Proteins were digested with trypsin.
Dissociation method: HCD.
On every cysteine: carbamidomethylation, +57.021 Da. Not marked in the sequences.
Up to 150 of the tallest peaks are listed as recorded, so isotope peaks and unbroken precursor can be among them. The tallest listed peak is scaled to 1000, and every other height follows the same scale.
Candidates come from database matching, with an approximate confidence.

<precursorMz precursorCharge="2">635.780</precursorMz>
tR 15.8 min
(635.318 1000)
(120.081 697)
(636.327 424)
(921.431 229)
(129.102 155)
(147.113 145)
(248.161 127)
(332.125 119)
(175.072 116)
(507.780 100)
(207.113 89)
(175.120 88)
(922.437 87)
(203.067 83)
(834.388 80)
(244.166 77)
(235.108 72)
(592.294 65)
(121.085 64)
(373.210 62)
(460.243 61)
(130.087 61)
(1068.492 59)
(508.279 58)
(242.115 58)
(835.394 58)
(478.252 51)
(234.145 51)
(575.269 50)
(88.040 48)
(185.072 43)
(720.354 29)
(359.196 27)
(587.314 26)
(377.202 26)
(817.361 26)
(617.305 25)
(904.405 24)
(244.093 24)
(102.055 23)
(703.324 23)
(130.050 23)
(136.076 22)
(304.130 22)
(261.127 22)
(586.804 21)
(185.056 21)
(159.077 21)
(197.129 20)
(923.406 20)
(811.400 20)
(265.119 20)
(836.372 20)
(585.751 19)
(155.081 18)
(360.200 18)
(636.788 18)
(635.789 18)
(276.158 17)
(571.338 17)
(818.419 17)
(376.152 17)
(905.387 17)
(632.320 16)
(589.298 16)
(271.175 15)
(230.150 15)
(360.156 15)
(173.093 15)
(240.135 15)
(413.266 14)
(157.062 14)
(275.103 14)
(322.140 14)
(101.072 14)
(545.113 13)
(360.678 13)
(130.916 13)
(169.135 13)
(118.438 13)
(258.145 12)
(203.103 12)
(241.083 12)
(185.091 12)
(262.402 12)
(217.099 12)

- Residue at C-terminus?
  Lysine (K)

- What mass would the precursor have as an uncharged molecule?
  1269.545 Da, where the mass equals 2 times (m/z − 1.00728).

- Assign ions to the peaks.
  y1 147.113, y2 248.161, y3 377.202, y4 478.252, y5 592.294, y6 720.354, y6++ 360.678, y7 834.388, y8 921.431, y9 1068.492, b2 203.067, y1-H2O 129.102, y1-NH3 130.087, y2-H2O 230.150, y3-H2O 359.196, y4-H2O 460.243, y5-NH3 575.269, y6-NH3 703.324, y7-NH3 817.361, y8-NH3 904.405, b2-H2O 185.056, b3-H2O 332.125, a1 88.040, a2 175.072, a3 322.140, int. SF-CO 207.113, int. SF-H2O 217.099, int. SF 235.108, imm. Q 101.072, imm. E 102.055, imm. F 120.081, imm. F isotope 121.085, y7 isotope 835.394, y8 isotope 922.437

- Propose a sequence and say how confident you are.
  1. DSFSNQNTETK - 0.99

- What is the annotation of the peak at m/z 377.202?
  The m/z 377.202 peak is y3, meaning the last 3 residues (ETK), charge 1+.

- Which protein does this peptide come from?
  Rho GTPase-activating protein 7 (DLC1, Q96QB1), residues 1513 to 1523.

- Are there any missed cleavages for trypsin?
  Zero missed sites.

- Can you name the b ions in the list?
  b2.